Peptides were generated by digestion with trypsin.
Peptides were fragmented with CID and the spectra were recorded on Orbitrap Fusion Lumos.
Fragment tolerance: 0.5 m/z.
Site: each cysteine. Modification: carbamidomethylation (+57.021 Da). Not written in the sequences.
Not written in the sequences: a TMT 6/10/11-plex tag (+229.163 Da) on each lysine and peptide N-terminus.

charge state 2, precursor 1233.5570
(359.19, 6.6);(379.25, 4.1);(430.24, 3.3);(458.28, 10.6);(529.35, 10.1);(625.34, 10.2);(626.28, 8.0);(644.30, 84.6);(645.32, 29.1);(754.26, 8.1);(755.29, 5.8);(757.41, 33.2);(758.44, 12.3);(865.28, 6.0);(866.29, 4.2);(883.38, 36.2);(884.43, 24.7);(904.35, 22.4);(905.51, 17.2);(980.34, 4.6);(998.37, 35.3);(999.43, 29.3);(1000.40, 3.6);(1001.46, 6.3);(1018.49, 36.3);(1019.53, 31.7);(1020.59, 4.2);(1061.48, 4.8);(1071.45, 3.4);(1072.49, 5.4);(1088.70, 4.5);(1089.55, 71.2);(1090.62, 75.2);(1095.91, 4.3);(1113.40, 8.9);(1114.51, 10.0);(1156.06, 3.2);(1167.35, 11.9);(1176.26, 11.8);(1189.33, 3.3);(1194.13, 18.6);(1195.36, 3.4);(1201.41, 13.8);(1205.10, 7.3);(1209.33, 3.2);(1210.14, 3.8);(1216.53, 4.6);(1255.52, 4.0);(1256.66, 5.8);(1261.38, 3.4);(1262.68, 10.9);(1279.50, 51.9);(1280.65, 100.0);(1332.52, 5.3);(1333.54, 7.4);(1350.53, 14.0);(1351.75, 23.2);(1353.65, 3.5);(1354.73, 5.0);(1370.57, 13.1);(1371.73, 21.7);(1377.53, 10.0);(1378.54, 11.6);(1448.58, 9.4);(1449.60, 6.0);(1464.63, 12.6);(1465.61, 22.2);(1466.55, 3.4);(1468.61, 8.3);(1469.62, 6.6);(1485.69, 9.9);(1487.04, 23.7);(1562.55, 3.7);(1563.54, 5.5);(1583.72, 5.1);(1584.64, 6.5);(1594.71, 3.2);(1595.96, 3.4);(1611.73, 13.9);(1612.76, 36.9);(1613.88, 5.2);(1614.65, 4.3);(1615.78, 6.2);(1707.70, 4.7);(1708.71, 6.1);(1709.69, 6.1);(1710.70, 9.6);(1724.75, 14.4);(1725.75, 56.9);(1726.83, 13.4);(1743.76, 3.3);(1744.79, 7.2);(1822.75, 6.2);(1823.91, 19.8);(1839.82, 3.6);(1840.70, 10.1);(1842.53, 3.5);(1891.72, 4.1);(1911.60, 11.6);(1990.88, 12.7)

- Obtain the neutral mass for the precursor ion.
  2465.099 Da, which is the difference m/z − 1.00728 multiplied by 2.

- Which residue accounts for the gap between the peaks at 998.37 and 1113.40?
  The residue matching the gap of 115.03 is aspartate (D), residue mass 115.03.

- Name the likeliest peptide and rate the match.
  EVADIFNAPS[Phospho]DDEEFVGFR (99%)

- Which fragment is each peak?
  379.25 = y3 | 625.34 = y5 | 754.26 = y6 | 883.38 = y7 | 998.37 = y8 | 1113.40 = y9 | 1280.65 = y10 | 1377.53 = y11 | 1448.58 = y12 | 1562.55 = y13 | 1822.75 = y15 | 359.19 = b1 | 458.28 = b2 | 529.35 = b3 | 644.30 = b4 | 757.41 = b5 | 904.35 = b6 | 1018.49 = b7 | 1089.55 = b8 | 1353.65 = b10 | 1468.61 = b11 | 1583.72 = b12 | 980.34 = y8-H2O | 1279.50 = y11-H3PO4 | 1350.53 = y12-H3PO4 | 1464.63 = y13-H3PO4 | 1611.73 = y14-H3PO4 | 1724.75 = y15-H3PO4 | 1839.82 = y16-H3PO4 | 1990.88 = y17-H2O | 1001.46 = b7-NH3 | 1071.45 = b8-H2O | 1072.49 = b8-NH3 | 1255.52 = b10-H3PO4 | 1370.57 = b11-H3PO4 | 1485.69 = b12-H3PO4 | 1743.76 = b14-H3PO4 | 430.24 = a2 | 1061.48 = a8 | 645.32 = b4 isotope | 758.44 = b5 isotope | 884.43 = y7 isotope | 1449.60 = y12 isotope | 1469.62 = b11 isotope